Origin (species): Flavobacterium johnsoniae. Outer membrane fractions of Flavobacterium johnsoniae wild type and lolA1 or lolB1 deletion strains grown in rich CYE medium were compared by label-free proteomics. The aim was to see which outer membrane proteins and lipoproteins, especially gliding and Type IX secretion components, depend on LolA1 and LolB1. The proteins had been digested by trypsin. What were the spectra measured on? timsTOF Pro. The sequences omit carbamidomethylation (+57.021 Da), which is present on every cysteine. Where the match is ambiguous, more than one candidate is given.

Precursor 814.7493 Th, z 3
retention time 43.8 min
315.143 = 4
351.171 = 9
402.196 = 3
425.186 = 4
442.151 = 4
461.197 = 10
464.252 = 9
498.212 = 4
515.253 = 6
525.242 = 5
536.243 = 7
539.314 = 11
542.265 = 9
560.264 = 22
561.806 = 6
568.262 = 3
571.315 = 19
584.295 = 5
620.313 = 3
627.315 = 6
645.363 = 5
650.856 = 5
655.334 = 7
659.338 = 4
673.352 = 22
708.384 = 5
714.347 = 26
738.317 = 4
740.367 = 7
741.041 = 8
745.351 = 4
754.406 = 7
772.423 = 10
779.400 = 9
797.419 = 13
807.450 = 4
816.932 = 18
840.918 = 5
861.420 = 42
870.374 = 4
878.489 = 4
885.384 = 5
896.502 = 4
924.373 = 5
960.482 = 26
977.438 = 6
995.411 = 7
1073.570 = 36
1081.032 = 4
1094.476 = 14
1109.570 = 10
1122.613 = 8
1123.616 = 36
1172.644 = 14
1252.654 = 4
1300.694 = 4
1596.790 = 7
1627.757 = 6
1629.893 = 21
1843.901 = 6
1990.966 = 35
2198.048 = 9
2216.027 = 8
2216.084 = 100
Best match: LIPQFYSN[+0.9840]GEAVPFVAHPNNVK
Assignment confidence: 80%
Also possible: none found
Observed mass: 2441.226 Da
Assigned peaks: {"y5+": 571.315, "y6+": 708.384, "y8+": 878.489, "y10+": 1122.613, "y10++": 561.806, "y15++": 797.419, "y16++": 840.918, "y17+": 1843.901, "y18+": 1990.966, "y20+": 2216.084, "y20-H2O+": 2198.048}